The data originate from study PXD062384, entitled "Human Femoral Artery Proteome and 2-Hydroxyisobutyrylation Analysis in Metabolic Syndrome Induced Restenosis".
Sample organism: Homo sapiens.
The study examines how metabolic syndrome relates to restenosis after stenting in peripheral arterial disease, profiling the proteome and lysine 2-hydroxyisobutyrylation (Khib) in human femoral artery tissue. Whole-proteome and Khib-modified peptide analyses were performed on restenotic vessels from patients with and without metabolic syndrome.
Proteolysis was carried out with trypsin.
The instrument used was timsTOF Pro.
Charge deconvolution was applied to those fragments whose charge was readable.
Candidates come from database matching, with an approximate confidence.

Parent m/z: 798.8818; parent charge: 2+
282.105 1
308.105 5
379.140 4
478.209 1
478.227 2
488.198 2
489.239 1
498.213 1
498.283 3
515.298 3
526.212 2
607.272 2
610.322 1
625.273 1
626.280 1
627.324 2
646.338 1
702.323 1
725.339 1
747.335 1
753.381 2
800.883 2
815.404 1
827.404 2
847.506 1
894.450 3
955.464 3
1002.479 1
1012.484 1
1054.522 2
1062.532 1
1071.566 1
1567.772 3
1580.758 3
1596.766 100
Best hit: FC(+57.02)AFVQEAESRPR
Chance of being right: 99%
Chemical formula: C69H105N21O21S; Calculated mass: 1595.7515 Da; Mass error: -1.5 ppm; Share of listed intensity explained: 22%; Backbone bonds with an ion: 6 of 12; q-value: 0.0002; Protein: Rho guanine nucleotide exchange factor 1 (ARHGEF1, Q92888); Species: Homo sapiens; Precursor neutral mass: 1595.749 Da
Fragment annotation:
515.298 y4
1071.566 y9
725.339 y12 2+
308.105 b2
379.140 b3
526.212 b4
625.273 b5
498.283 y4-NH3
627.324 y5-NH3
827.404 y7-NH3
955.464 y8-NH3
478.227 y8-NH3 2+
1054.522 y9-NH3
607.272 b5-H2O
498.213 a4
478.209 int C(+57.02)AFV